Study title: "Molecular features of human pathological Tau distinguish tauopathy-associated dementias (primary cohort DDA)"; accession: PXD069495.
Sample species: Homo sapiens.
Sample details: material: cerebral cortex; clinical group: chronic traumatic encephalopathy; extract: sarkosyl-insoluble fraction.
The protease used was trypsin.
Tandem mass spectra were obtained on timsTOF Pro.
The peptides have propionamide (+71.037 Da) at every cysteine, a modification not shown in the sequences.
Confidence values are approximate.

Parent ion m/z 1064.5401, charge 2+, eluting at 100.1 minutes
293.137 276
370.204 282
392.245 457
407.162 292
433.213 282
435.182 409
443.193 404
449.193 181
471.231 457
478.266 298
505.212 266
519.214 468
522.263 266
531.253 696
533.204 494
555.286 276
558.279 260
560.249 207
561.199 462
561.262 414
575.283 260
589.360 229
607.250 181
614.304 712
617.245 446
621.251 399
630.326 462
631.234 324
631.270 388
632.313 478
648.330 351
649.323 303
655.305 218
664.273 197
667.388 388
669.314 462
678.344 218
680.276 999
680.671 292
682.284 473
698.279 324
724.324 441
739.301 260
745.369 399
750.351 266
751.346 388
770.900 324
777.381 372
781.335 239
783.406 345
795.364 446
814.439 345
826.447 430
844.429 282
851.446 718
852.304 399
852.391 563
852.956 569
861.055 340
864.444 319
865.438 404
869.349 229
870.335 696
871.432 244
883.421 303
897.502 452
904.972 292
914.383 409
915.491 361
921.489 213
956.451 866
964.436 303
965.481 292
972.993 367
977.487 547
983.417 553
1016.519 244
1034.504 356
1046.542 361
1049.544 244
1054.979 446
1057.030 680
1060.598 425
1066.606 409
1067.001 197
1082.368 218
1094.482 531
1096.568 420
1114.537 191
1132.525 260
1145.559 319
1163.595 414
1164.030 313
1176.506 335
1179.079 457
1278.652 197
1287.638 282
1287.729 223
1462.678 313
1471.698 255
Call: GYTSW[Oxidation]AIGLSVADLAESIMK (35%)
Peak labels: 478.266 -> y4+; 630.326 -> y12-NH3++; 664.273 -> b6-H2O+; 678.344 -> y6+; 682.284 -> b6+; 795.364 -> b7+; 851.446 -> y16-H2O++; 852.391 -> b8+; 965.481 -> b9+; 977.487 -> y9+; 1034.504 -> b10-H2O+; 1163.595 -> y11+